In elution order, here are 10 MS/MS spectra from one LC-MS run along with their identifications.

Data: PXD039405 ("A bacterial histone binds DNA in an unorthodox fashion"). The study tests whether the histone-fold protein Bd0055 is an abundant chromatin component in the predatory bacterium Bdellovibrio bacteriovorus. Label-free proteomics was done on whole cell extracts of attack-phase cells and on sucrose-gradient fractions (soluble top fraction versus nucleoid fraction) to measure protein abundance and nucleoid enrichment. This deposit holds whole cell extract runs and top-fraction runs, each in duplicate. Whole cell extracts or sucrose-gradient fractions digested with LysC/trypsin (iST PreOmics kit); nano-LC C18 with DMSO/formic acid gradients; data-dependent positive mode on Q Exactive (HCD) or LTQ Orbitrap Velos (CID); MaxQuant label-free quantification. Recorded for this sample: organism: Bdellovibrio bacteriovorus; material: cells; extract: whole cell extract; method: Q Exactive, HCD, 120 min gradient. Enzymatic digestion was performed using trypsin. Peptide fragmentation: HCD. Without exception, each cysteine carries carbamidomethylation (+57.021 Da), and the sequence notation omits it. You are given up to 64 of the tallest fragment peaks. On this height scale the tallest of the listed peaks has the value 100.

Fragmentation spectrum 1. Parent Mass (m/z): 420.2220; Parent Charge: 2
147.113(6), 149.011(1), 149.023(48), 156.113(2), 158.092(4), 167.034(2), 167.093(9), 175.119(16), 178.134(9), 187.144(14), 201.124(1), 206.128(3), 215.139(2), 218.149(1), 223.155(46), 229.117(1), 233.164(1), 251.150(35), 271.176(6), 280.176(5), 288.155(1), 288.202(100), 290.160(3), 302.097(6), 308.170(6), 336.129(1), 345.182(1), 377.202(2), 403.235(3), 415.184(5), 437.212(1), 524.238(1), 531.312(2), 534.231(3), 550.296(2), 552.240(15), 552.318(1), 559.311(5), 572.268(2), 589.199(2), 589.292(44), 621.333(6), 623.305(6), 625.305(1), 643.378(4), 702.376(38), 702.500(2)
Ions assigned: 158.092: y1-NH3; 175.119: y1; 201.124: DI-CO internal; 223.155: a2; 229.117: DI internal; 251.150: b2; 271.176: y2-NH3; 280.176: a3; 288.202: y2; 290.160: b3-H2O; 302.097: GED internal; 308.170: b3; 415.184: LGED internal; 437.212: b4; 534.231: b5-H2O; 552.240: b5; 572.268: y5-NH3; 589.292: y5; 702.376: y6
Call: HLGEDIR
P(correct): 0.99

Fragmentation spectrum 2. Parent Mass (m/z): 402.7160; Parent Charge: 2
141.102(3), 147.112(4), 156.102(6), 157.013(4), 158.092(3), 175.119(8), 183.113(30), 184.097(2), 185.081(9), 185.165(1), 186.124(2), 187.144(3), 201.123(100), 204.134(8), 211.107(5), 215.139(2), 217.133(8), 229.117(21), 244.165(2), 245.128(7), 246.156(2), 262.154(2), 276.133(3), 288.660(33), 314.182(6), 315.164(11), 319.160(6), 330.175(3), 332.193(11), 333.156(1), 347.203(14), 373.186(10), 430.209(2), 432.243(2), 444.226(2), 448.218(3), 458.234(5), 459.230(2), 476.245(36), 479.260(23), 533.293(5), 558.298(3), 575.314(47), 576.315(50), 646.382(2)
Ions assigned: 147.112: y1; 186.124: y2-H2O; 201.123: a2; 204.134: y2; 211.107: b2-H2O; 217.133: PF-CO internal; 229.117: b2; 245.128: PF internal; 276.133: FQ internal; 288.660: y5++; 314.182: y3-H2O; 315.164: y3-NH3; 332.193: y3; 333.156: FQG internal; 373.186: PFQ internal; 430.209: PFQG internal; 479.260: y4; 576.315: y5
Call: EVPFQGK
P(correct): 0.99

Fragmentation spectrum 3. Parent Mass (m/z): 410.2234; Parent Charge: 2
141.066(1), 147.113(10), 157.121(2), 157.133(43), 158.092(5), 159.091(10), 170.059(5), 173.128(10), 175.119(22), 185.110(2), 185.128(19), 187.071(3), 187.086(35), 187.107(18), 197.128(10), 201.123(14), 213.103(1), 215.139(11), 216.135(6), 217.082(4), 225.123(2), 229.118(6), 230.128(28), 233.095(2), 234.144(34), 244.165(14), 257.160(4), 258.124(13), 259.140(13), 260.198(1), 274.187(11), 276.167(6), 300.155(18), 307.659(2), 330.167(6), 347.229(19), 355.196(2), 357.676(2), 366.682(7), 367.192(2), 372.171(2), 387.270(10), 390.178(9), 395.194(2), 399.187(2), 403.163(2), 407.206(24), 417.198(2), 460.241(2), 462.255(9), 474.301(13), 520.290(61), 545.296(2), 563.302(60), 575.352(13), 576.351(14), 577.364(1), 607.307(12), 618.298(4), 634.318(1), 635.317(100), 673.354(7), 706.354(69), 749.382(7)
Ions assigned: 157.133: a2; 158.092: y1-NH3; 175.119: y1; 185.128: b2; 187.071: AD internal; 201.123: DI-CO internal; 229.118: DI internal; 233.095: MT internal; 259.140: y2-NH3; 276.167: y2; 300.155: b3; 390.178: y3-NH3; 407.206: y3; 520.290: y4; 635.317: y5; 706.354: y6
Call: LADIMTR
P(correct): 0.99
Further peaks fit a co-eluting peptide: AWTDISK (2+, m/z 410.71): 147.113: y1; 234.144: y2; 258.124: b2; 347.229: y3; 462.255: y4; 563.302: y5; 749.382: y6

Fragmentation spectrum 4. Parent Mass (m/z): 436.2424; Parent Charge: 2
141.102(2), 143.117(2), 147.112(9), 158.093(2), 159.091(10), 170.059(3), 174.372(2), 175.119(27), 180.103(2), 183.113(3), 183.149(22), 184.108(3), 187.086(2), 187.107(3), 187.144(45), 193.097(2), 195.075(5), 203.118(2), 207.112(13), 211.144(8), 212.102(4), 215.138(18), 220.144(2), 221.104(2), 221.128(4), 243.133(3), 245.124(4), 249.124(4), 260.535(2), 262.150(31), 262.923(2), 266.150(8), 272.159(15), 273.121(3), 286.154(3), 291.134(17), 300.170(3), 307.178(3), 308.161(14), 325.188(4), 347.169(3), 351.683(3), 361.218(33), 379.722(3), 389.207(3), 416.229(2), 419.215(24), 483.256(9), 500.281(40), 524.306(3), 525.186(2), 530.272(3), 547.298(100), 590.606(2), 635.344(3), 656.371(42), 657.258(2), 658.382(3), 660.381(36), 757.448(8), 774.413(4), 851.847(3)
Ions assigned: 158.093: y1-NH3; 159.091: immonium W; 175.119: y1; 183.149: PL-CO internal; 184.108: a2; 187.107: VS internal; 195.075: b2-NH3; 211.144: PL internal; 212.102: b2; 245.124: y2-NH3; 262.150: y2; 286.154: WV internal; 300.170: LW internal; 307.178: b3-H2O; 308.161: b3-NH3; 325.188: b3; 361.218: y3; 530.272: y4-NH3; 547.298: y4; 660.381: y5
Call: NPLWVSR
P(correct): 0.99

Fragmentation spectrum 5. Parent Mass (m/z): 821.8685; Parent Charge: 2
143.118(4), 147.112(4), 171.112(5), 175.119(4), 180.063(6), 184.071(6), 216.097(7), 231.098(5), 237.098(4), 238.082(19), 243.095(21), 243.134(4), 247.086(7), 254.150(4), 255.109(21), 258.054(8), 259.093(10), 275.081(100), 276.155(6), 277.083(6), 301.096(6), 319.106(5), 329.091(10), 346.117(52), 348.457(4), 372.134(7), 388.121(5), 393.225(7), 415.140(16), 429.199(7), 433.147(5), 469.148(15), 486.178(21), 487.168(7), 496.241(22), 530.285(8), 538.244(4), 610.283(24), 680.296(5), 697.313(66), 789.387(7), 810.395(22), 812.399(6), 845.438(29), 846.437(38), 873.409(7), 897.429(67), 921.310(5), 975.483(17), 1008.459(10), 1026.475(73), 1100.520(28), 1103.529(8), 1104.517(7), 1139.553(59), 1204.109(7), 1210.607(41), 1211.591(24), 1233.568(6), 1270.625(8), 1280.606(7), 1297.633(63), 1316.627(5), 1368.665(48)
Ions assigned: 147.112: y1; 243.134: LE internal; 247.086: a2; 258.054: b2-NH3; 275.081: b2; 276.155: y2; 301.096: CAS-H2O internal; 319.106: CAS internal; 329.091: b3-NH3; 346.117: b3; 415.140: b4-H2O; 433.147: b4; 486.178: b5-H2O; 487.168: b5-NH3; 496.241: y4; 610.283: y5; 680.296: y6-NH3; 697.313: y6; 810.395: y7; 897.429: y8; 1008.459: y9-H2O; 1026.475: y9; 1139.553: y10; 1210.607: y11; 1280.606: y12-NH3; 1297.633: y12; 1368.665: y13
Call: NCASALESISNGYEK
P(correct): 0.90

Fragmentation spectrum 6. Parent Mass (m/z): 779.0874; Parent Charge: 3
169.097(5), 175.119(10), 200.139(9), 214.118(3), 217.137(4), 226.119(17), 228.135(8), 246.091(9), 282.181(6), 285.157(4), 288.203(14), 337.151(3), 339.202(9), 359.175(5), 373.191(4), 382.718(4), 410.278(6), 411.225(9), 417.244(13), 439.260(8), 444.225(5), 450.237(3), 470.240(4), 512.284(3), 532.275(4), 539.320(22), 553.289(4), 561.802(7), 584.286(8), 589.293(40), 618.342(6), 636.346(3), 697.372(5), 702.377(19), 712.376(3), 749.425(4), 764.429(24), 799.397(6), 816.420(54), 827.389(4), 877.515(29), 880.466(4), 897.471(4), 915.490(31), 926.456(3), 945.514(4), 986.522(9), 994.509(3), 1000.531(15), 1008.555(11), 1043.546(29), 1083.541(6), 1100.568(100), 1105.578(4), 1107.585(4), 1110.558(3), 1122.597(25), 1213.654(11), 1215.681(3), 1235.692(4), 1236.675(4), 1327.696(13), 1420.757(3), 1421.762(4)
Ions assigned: 169.097: PA internal; 175.119: y1; 200.139: NI-CO internal; 214.118: VN internal; 226.119: PQ internal; 228.135: NI internal; 246.091: MN internal; 282.181: PAL internal; 285.157: NIG internal; 288.203: y2; 339.202: PQI internal; 359.175: IMN internal; 373.191: QIM internal; 382.718: b7++; 410.278: b4; 411.225: PALE internal; 417.244: y3; 439.260: b8++; 470.240: PQIM internal; 532.275: y4; 539.320: b5; 553.289: b10-NH3++; 561.802: b10++; 584.286: PQIMN internal; 589.293: y5; 618.342: b11++; 697.372: PQIMNI internal; 702.377: y6; 764.429: b7; 799.397: y7-NH3; 816.420: y7; 877.515: b8; 897.471: y8-H2O; 915.490: y8; 986.522: y9; 1008.555: b9; 1043.546: y10; 1083.541: y11-NH3; 1100.568: y11; 1105.578: b10-NH3; 1122.597: b10; 1213.654: y12; 1235.692: b11; 1327.696: y13; 1420.757: b14; 1421.762: b14 isotope
Call: KPALEPQIMNIGGAVNIGDEIR
P(correct): 0.99

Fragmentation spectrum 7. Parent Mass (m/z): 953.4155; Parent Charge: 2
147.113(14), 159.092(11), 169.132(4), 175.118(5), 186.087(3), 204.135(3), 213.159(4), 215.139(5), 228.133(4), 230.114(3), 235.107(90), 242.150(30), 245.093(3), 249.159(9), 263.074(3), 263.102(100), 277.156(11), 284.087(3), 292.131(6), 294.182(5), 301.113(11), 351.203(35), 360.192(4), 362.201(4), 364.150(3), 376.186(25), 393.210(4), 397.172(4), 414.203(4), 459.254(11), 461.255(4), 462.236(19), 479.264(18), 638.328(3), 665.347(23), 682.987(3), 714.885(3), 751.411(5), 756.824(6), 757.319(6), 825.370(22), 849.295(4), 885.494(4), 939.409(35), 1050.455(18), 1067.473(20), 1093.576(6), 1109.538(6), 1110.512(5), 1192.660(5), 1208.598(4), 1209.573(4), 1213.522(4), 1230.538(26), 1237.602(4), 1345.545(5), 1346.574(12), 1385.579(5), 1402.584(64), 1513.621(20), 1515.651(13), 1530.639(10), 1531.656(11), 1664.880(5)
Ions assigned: 147.113: y1; 159.092: immonium W; 186.087: QG internal; 235.107: a2; 242.150: LQ internal; 245.093: b2-H2O; 263.102: b2; 277.156: y2-NH3; 292.131: YQ internal; 294.182: y2; 301.113: QGD internal; 351.203: y3; 376.186: b3; 462.236: y4-NH3; 479.264: y4; 665.347: y5; 756.824: y12-H2O++; 757.319: y12-NH3++; 825.370: y6; 939.409: y7; 1050.455: y8-NH3; 1067.473: y8; 1213.522: y9-NH3; 1230.538: y9; 1402.584: y11; 1513.621: y12-NH3; 1530.639: y12
Call: DFLQGDYQNCWQGFK
P(correct): 0.99

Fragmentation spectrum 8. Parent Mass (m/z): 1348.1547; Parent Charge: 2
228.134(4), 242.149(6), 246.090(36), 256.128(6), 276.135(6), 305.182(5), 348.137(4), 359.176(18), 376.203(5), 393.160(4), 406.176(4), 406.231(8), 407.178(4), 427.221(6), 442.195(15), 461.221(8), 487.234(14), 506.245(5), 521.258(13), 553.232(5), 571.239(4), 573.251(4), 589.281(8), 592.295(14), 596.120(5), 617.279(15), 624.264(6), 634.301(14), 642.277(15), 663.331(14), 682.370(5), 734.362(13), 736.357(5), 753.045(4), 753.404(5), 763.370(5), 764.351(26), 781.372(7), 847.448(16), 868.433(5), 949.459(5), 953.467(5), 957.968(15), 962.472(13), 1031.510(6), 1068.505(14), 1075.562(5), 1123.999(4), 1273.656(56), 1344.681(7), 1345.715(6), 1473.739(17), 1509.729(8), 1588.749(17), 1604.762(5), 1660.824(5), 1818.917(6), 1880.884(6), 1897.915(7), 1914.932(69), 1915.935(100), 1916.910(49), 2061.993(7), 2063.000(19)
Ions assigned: 228.134: NI internal; 242.149: IQ internal; 246.090: b2; 256.128: PGT internal; 276.135: QF internal; 305.182: y3; 359.176: b3; 406.231: y4; 427.221: PTLD internal; 442.195: PGTAD internal; 487.234: b4; 521.258: y5; 571.239: PGTADE internal; 592.295: y6; 617.279: b5-NH3; 634.301: b5; 663.331: y7; 734.362: y8; 763.370: b6-H2O; 764.351: b6-NH3; 781.372: b6; 847.448: y9; 949.459: y20-NH3++; 957.968: y20++; 962.472: y10; 1031.510: y21++; 1075.562: y11; 1273.656: y13; 1344.681: y14; 1473.739: y15; 1588.749: y16; 1897.915: y20-NH3; 1914.932: y20; 1915.935: y20 isotope; 2061.993: y21
Call: MNIQFFPGTADEAPTLDLAAADTTGK
P(correct): 0.99

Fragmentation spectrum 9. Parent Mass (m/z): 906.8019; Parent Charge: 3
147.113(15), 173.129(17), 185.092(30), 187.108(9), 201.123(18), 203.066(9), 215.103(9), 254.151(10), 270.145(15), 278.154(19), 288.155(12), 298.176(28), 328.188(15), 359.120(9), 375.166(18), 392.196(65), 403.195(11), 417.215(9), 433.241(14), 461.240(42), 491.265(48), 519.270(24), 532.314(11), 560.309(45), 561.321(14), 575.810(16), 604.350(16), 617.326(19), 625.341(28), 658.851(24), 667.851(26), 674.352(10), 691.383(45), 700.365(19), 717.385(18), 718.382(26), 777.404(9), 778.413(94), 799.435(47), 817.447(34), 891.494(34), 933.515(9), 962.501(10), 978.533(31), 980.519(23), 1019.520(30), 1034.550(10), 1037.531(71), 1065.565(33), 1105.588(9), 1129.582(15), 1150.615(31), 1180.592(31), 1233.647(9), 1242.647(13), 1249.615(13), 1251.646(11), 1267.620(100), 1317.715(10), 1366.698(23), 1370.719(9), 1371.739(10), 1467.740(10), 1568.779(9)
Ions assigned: 147.113: y1; 173.129: TV-CO internal; 185.092: b2; 187.108: VS internal; 201.123: TV internal; 203.066: SD internal; 270.145: TVS-H2O internal; 278.154: y2; 288.155: TVS internal; 298.176: b3; 375.166: y3-NH3; 392.196: y3; 461.240: b4; 491.265: y4; 532.314: a5; 560.309: b5; 604.350: y5; 617.326: b6; 674.352: y6-NH3; 691.383: y6; 700.365: b7-H2O; 718.382: b7; 778.413: y7; 799.435: b8-H2O; 817.447: b8; 891.494: y8; 962.501: b9-H2O; 978.533: y9; 980.519: b9; 1019.520: b10-H2O; 1037.531: b10; 1065.565: y10; 1129.582: y22++; 1150.615: b11; 1180.592: y11; 1233.647: b12-H2O; 1249.615: y12-H2O; 1267.620: y12; 1366.698: y13; 1467.740: y14; 1568.779: y15
Call: SPIYVGTVYGITTVSDSSISSLVNMK
P(correct): 0.98

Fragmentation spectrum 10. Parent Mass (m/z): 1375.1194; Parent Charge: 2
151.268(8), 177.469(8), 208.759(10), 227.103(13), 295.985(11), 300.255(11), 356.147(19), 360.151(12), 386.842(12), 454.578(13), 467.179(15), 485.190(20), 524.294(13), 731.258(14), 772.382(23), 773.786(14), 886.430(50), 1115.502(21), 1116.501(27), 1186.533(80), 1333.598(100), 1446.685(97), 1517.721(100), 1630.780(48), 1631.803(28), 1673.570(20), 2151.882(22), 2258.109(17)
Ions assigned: 227.103: PE internal; 356.147: PEE internal; 485.190: PEEE internal; 731.258: PEEEMD internal; 772.382: y6; 886.430: y7; 1115.502: y9; 1116.501: y9 isotope; 1186.533: y10; 1333.598: y11; 1446.685: y12; 1517.721: y13
Call: GMSPEEEMDLLALFANDNPEELER
P(correct): 0.90